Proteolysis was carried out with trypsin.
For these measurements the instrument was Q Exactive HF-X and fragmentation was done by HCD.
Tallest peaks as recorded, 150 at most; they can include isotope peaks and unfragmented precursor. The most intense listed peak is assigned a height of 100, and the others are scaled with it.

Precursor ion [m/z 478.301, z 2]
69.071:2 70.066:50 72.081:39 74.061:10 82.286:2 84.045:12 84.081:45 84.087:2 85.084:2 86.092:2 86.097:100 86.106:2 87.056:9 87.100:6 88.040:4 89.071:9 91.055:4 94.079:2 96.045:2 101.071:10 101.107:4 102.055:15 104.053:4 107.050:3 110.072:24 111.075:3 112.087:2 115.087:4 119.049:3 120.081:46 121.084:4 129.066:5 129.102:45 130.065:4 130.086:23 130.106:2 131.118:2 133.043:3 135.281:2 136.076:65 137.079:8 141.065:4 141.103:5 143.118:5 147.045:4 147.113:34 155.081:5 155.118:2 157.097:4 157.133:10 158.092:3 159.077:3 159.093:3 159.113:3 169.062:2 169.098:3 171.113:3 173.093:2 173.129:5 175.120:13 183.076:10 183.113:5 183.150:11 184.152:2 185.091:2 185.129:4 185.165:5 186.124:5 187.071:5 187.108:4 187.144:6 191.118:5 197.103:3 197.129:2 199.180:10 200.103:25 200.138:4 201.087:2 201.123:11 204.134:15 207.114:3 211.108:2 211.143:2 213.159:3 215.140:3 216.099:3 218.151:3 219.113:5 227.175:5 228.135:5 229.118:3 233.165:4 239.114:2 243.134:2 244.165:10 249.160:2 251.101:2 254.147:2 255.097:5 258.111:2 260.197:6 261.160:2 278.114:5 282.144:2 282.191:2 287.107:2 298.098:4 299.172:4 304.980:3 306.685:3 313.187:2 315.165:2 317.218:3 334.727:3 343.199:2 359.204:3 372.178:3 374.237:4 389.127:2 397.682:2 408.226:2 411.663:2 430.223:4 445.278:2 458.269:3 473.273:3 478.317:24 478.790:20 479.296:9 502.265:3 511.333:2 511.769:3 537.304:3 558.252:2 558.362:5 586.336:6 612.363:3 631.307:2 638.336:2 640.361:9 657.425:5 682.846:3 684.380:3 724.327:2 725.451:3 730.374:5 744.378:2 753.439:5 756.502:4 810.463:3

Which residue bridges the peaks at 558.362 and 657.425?
The match is valine (V): gap 99.063, residue mass 99.068.

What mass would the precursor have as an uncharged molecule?
Using (m/z − 1.00728) × 2, the mass is 954.587 Da.

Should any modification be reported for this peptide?
None.

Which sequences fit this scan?
AQVVIAQVK
Probability correct: 0.95
Other candidates: none in contention

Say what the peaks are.
imm. V: 72.081
imm. Q-NH3: 84.045
imm. K-NH3: 84.081
imm. K-NH3 iso1: 85.084
imm. L/I: 86.097
imm. L/I iso1: 87.100
imm. Q: 101.071
imm. K: 101.107
y_1-H2O: 129.102
y_1-NH3: 130.086
y_1-H2O iso1: 130.106
y_1: 147.113
b_2-NH3: 183.076
b_2: 200.103
b_3-NH3: 282.144
b_3: 299.172
internal IAQ: 313.187
y_3: 374.237
y_4: 445.278
b_5: 511.333
y_5: 558.362
y_6: 657.425
y_7: 756.502

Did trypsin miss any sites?
Count: 0.

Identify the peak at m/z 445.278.
At m/z 445.278 the ion is y_4, which denotes the last 4 residues (AQVK), charge 1+.